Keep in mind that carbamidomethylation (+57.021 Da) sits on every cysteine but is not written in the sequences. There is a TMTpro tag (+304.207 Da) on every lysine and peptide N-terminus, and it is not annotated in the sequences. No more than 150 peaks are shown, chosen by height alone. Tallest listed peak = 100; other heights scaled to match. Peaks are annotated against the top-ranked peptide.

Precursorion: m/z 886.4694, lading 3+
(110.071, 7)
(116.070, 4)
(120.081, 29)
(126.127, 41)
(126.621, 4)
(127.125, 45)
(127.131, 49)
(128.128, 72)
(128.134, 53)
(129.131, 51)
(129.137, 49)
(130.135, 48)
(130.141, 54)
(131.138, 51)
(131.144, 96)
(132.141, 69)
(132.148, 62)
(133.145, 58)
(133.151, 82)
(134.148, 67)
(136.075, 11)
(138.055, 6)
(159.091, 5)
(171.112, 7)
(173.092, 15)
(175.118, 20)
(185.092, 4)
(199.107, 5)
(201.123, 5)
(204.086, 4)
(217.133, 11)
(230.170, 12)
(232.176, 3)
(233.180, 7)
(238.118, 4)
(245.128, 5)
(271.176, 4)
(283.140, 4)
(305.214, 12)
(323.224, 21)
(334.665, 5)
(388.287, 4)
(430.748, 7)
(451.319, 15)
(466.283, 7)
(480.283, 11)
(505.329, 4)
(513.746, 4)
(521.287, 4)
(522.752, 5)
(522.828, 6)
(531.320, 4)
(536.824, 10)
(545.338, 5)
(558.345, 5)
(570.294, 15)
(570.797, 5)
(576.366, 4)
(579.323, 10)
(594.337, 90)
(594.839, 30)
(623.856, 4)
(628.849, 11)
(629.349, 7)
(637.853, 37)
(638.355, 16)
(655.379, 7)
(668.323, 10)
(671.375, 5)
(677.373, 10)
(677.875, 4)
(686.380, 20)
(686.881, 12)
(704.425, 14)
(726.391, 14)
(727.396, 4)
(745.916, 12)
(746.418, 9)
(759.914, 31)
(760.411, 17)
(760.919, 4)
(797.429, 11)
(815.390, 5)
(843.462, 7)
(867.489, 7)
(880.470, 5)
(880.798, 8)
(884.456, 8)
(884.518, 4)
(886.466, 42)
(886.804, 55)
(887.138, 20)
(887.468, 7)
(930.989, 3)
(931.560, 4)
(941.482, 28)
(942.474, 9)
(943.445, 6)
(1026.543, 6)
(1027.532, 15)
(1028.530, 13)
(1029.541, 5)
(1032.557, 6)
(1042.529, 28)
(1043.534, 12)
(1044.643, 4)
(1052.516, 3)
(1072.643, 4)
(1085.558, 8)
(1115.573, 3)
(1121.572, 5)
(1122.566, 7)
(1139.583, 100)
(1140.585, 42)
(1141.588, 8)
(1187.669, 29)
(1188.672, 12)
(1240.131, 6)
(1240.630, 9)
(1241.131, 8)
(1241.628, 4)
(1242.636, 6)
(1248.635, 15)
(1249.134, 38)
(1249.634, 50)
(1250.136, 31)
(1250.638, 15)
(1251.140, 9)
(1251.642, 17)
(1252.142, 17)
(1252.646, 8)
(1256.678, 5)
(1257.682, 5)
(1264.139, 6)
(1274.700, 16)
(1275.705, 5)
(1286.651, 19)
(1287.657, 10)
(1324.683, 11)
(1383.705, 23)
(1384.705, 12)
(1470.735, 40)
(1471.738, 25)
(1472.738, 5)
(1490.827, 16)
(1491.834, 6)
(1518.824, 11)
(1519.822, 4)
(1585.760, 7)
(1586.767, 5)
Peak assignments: 175.12 (y_1); 579.32 (y_5); 726.39 (y_6); 797.43 (y_7); 884.46 (y_8); 941.48 (y_9); 1042.53 (y_10); 1139.58 (y_11); 570.29 (y_11(2+)); 1286.65 (y_12); 1383.71 (y_13); 1470.74 (y_14); 1585.76 (y_15); 430.75 (b_5(2+)); 480.28 (b_6(2+)); 1072.64 (b_7); 536.82 (b_7(2+)); 1187.67 (b_8); 594.34 (b_8(2+)); 1274.70 (b_9); 637.85 (b_9(2+)); 686.38 (b_10(2+)); 1518.82 (b_11); 759.91 (b_11(2+)); 930.99 (b_15(2+)); 271.18 (y_2-NH3); 1121.57 (y_11-H2O); 531.32 (b_2-NH3); 843.46 (b_5-NH3); 1256.68 (b_9-H2O); 1257.68 (b_9-NH3); 628.85 (b_9-H2O(2+)); 677.37 (b_10-H2O(2+)); 1044.64 (a_7); 1490.83 (a_11); 880.47 (parent-H2O(3+)); 880.80 (parent-NH3(3+)); 886.47 (parent(3+)); 171.11 (internal PT-CO); 185.09 (internal PS); 199.11 (internal PT); 201.12 (internal SL); 217.13 (internal PF-CO); 245.13 (internal PF); 120.08 (imm F); 305.21 (cleaved tag); 126.13 (reporter ion); 127.13 (reporter ion); 127.13 (reporter ion); 128.13 (reporter ion); 128.13 (reporter ion); 129.13 (reporter ion); 129.14 (reporter ion); 130.14 (reporter ion); 130.14 (reporter ion); 131.14 (reporter ion); 131.14 (reporter ion); 132.14 (reporter ion); 132.15 (reporter ion); 133.15 (reporter ion); 133.15 (reporter ion); 134.15 (reporter ion); 570.80 (y_11(2+) iso1); 594.84 (b_8(2+) iso1); 629.35 (b_9-H2O(2+) iso1); 638.36 (b_9(2+) iso1); 677.88 (b_10-H2O(2+) iso1); 686.88 (b_10(2+) iso1); 727.40 (y_6 iso1); 760.41 (b_11(2+) iso1); 760.92 (b_11(2+) iso2); 886.80 (parent(3+) iso1); 887.14 (parent(3+) iso2); 887.47 (parent(3+) iso3); 1043.53 (y_10 iso1); 1122.57 (y_11-H2O iso1); 1140.59 (y_11 iso1); 1141.59 (y_11 iso2); 1188.67 (b_8 iso1); 1275.71 (b_9 iso1); 1287.66 (y_12 iso1); 1384.71 (y_13 iso1); 1471.74 (y_14 iso1); 1472.74 (y_14 iso2); 1491.83 (a_11 iso1); 1519.82 (b_11 iso1); 1586.77 (y_15 iso1)
Assignment: SRPSQVLDSPFPTGSAFGFSLR
Chance of being right: 99%
Other candidates: none found
Modified residues: only the fixed ones
Formula: C114[13C]7H186N30[15N]2O35
Calculated mass: 2656.3934 Da
Precursor error: -2.6 ppm
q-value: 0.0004
Protein: Integrin alpha-IIb (ITGA2B, P08514)
Species: Homo sapiens
Precursor neutral mass: 2656.386 Da
Order taken from the database: S1-Q5, G18-L21

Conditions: Species: Homo sapiens. Digestion was done with trypsin. Measured on Orbitrap Exploris 480 (HCD).